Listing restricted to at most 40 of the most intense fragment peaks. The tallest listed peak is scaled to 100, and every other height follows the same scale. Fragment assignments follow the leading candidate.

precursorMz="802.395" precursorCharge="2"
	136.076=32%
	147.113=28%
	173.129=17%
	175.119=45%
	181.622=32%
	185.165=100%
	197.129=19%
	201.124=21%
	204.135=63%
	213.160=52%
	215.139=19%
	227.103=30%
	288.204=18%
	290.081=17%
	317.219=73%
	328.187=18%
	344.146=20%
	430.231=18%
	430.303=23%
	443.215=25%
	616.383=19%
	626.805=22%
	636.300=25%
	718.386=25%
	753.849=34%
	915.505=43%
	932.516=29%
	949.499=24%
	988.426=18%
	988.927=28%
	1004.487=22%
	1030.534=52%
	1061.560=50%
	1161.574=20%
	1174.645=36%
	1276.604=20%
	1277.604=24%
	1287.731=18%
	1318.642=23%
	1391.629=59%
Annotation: 185.165 a2; 317.219 y3; 204.135 y2; 1391.629 y12; 1030.534 y9; 213.160 b2; 915.505 y8; 147.113 y1; 443.215 b4; 1277.604 y11+i; 430.303 y4; 1276.604 y11; 1161.574 y10; 344.146 int. LDD; 616.383 y5; 328.187 b3
Rank 1: VLDDMDGNQWILGK (99%)
Monoisotopic mass: 1602.7712 Da
Explained intensity: 51%
Residues whose order the peaks leave open: V1-L2, G7-Q9

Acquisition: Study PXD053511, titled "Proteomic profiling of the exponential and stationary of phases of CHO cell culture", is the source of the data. Organism of origin: Cricetulus griseus. Experimental condition: strain: CHO-K1GS (non-antibody producing); material: cell pellet; medium: CD FortiCHO with 4 mM L-glutamine; treatment: cycloheximide before harvest; dose: 100 µg/ml for 5 min; time: 96 h (exponential phase). The peptides come from proteins digested with trypsin. The instrument in this experiment was Orbitrap Eclipse; ions were fragmented by HCD.